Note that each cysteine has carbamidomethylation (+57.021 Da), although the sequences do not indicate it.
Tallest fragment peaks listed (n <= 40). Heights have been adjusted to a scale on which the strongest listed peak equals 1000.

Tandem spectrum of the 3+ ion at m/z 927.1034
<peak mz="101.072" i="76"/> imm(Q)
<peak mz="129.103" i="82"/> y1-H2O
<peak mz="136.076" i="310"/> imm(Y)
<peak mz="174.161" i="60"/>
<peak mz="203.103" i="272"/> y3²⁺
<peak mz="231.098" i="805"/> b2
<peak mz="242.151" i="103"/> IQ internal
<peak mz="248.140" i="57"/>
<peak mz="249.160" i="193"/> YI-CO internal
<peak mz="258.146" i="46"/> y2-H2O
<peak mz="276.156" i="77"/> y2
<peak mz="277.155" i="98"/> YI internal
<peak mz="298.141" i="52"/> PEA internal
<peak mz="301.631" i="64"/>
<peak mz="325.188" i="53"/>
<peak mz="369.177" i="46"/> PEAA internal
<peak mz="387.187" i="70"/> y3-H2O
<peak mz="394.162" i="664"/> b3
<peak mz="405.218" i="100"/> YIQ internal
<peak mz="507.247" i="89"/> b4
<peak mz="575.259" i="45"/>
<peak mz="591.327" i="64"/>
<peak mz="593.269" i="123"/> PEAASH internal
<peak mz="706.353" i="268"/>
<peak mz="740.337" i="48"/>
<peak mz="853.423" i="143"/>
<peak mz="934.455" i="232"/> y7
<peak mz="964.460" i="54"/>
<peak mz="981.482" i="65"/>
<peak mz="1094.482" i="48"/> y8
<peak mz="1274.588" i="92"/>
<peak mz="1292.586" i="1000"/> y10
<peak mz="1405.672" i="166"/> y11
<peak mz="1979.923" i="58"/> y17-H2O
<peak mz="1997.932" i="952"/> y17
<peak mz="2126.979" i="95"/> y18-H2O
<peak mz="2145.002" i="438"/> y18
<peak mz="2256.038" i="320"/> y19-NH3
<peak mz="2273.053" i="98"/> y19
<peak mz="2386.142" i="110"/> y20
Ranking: {"TEYIQFPEAASHLPTCPW[Dioxidation]TIEEK": "highly likely, 85%", "other": "less likely, 15%"}
Modifications: dioxidation on W18 | Formula: C125H183N29O41S | Share of listed intensity explained: 87% | Bonds covered: 11 of 22 | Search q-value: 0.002 | Precursor neutral mass: 2778.288 Da | Residues the ladder does not order: T1-E2, P7-H12, P14-T15, P17-I20, E22-K23

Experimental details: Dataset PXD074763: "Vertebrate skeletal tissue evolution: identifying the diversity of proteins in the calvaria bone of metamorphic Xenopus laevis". Organism of origin: Xenopus laevis. The sample: material: calvaria bone (frontoparietal); time: stage NF60 (metamorphic tadpole). Cleaved with trypsin. The peptides were measured on Q Exactive HF-X. Fragment m/z values are singly charged equivalents where a charge could be assigned, and as recorded otherwise.